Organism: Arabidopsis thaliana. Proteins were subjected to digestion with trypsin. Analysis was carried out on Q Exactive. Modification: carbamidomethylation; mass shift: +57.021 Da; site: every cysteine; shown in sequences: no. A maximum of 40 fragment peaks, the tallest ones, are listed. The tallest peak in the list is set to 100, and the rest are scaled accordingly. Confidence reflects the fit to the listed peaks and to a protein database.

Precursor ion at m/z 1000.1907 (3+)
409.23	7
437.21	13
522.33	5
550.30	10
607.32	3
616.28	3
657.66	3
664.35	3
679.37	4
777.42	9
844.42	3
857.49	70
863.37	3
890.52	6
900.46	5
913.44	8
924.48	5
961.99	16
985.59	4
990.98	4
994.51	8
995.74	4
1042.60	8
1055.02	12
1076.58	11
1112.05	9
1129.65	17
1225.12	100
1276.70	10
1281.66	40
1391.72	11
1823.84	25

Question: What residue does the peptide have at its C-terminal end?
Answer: That is arginine (R).

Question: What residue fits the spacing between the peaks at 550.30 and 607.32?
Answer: Delta = 57.02; match: glycine (G) (residue mass 57.02).

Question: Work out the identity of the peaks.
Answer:
857.49 → y8
985.59 → y9
1042.60 → y10
1129.65 → y11
1276.70 → y12
1391.72 → y13
1823.84 → y17
961.99 → y18 2+
1055.02 → y20 2+
1225.12 → y24 2+
1281.66 → y25 2+
900.46 → y26 3+
437.21 → b4
550.30 → b5
607.32 → b6
664.35 → b7
777.42 → b8
890.52 → b9
1076.58 → b11
994.51 → p-NH3 3+

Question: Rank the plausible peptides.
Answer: {"LDAHLGGLLADVSSEEDFSGKPGQSTVLR": 0.90}